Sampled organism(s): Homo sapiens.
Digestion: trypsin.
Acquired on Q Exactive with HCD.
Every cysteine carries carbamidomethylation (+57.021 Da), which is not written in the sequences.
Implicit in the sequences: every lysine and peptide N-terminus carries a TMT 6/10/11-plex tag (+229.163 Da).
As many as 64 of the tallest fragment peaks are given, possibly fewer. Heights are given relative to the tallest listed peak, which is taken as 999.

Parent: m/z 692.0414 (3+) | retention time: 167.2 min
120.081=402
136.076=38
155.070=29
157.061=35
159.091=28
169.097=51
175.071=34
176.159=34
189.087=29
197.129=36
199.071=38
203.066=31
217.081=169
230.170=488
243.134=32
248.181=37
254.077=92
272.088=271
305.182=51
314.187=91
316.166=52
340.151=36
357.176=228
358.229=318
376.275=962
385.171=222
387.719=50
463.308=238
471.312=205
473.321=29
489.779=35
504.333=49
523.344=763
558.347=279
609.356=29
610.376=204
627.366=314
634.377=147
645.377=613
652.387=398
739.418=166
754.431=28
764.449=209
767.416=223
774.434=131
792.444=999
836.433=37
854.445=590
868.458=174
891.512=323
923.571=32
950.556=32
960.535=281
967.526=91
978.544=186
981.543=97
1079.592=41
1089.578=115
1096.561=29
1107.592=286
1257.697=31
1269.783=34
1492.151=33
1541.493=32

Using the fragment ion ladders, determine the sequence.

With a charge of 3+, the precursor at m/z 692.0414 amounts to 2073.102 Da as a neutral molecule.

y ladder, read from the C-terminal end, beginning with water plus a proton (19.018):
y1 376.275: +357.257 = K(+229.16)
y2 523.344: +147.069 = F
y3 652.387: +129.043 = E
y4 767.416: +115.029 = D
y5 854.445: +87.029 = S
y6 967.526: +113.081 = L/I
Between the last y ion and the whole peptide (MH+): 1106.58 = an unassigned stretch

b series, read from the N-terminus, beginning at a proton (1.007):
b1 358.229: +357.222 = Q with the terminal +229.16
b2 471.312: +113.083 = L/I
b3 558.347: +87.035 = S
b4 645.377: +87.030 = S
b5 792.444: +147.067 = F
b6 891.512: +99.068 = V
b7 978.544: +87.032 = S
b8 1107.592: +129.048 = E

Record: peptide QISSFVSEISDEFK, matched; mass 2073.104 Da, calculated. The mass differences alone cannot distinguish L from I.

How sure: confident, 99%
Fragment assignments: 120.081 [imm(F)]; 157.061 [int(SS-H2O)]; 175.071 [int(SS)]; 189.087 [int(SE-CO)]; 199.071 [int(SE-H2O)]; 203.066 [int(SD)]; 217.081 [int(SE)]; 230.170 [intact tag]; 243.134 [int(EI)]; 358.229 [b1]; 376.275 [y1]; 471.312 [b2]; 523.344 [y2]; 558.347 [b3]; 627.366 [b4-H2O]; 634.377 [y3-H2O]; 645.377 [b4]; 652.387 [y3]; 764.449 [a5]; 767.416 [y4]; 774.434 [b5-H2O]; 792.444 [b5]; 836.433 [y5-H2O]; 854.445 [y5]; 891.512 [b6]; 950.556 [a7]; 960.535 [b7-H2O]; 967.526 [y6]; 978.544 [b7]; 1079.592 [a8]; 1089.578 [b8-H2O]; 1107.592 [b8]